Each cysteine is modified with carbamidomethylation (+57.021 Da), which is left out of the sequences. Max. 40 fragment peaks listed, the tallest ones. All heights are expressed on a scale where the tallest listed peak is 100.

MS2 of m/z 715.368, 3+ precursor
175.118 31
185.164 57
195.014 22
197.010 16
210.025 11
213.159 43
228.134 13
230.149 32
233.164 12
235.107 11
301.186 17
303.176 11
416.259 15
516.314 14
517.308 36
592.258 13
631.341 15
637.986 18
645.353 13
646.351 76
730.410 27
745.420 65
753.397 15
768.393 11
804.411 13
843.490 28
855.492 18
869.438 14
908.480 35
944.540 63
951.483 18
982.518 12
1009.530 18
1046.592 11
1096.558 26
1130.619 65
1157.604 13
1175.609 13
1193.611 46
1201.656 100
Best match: VIFSEIDFPSTYVETIQR (99%)
Mods: none | Chemical formula: C99H150N22O31 | Monoisotopic mass: 2143.0837 Da | Intensity explained: 47%
Fragment annotation: 175.118 is y1, 185.164 is a2, 213.159 is b2, 235.107 is internal FS, 303.176 is y2, 416.259 is y3, 517.308 is y4, 646.351 is y5, 745.420 is y6, 804.411 is b7, 908.480 is y7, 951.483 is b8, 1009.530 is y8, 1096.558 is y9, 1175.609 is y10-H2O, 1193.611 is y10

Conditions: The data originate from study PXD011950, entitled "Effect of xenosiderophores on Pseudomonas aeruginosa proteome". Organism: Pseudomonas aeruginosa PAO1. Experimental condition: strain: PAO1; material: cell lysate; medium: iron-starvation medium. Digested with trypsin. Mass spectrometer used: Q Exactive.